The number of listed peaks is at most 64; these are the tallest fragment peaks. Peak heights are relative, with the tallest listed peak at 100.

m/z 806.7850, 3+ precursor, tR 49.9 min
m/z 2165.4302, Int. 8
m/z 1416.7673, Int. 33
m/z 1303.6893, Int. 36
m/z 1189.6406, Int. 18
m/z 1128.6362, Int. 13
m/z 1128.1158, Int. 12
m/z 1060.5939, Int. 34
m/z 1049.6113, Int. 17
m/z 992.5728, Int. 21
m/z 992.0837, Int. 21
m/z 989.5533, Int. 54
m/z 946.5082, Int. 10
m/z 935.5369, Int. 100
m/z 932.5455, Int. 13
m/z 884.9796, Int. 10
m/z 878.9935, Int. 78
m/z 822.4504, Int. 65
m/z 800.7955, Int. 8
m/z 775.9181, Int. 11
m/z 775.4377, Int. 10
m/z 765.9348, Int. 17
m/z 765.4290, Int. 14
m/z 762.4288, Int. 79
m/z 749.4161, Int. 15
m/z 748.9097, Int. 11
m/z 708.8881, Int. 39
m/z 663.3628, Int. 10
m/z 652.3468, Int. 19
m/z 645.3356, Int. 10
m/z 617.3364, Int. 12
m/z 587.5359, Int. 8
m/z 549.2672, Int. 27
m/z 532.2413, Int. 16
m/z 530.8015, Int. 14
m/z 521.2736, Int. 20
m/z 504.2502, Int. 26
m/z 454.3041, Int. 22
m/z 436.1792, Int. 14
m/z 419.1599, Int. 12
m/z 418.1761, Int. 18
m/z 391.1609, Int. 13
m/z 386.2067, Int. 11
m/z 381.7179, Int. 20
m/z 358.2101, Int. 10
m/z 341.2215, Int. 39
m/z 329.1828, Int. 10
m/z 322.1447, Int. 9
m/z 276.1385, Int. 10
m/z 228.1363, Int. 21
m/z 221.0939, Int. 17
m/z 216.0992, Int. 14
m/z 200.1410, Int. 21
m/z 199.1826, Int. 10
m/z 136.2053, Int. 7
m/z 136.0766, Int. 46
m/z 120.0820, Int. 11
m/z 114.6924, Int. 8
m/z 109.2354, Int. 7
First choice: YGTNILINILNEAGGLPTKNFR, 0.99
PTMs: none
Chemical formula: C109H176N30O32
Intensity explained: 79%
Cleavages seen: 14 of 21
Protein match: Aldehyde ferredoxin oxidoreductase (C3Y92_00790, A0A4V0YQC8)
Protein positions: 243-264
Residues the ladder does not order: Y1-G2, G15-L16, P17-R22
Peaks accounted for: 935.5369 -> y17^2, 762.4288 -> y6, 878.9935 -> y16^2, 822.4504 -> y15^2, 989.5533 -> y9, 136.0766 -> immonium Y, 341.2215 -> NIL internal, 708.8881 -> y13^2, 1303.6893 -> y12, 1060.5939 -> y10, 1416.7673 -> y13, 549.2672 -> b5, 454.3041 -> NILI internal, 992.0837 -> y18^2, 228.1363 -> NI internal, 200.1410 -> NI-28 internal, 381.7179 -> y6^2, 521.2736 -> a5, 652.3468 -> y12^2, 1189.6406 -> y11, 418.1761 -> b4-18, 765.9348 -> y14^2 isotope, 221.0939 -> b2, 532.2413 -> b5-17, 216.0992 -> TN internal, 765.4290 -> y14^2, 436.1792 -> b4, 530.8015 -> y10^2, 932.5455 -> y8, 419.1599 -> b4-17, 120.0820 -> immonium F, 386.2067 -> GTNI internal, 329.1828 -> TNI internal, 775.4377 -> b7, 645.3356 -> b6-17, 322.1447 -> b3

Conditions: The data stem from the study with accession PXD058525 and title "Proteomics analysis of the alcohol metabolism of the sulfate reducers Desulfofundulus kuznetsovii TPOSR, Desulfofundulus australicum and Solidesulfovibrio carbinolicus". Experimental condition: material: cells; genotype: wild type; treatment: electron donor: methanol; dose: 20 mM; medium: sulfate basal medium with cobalt and vitamin B12; time: mid-exponential phase. Digestion: trypsin. Instrument: Orbitrap Exploris 480, HCD.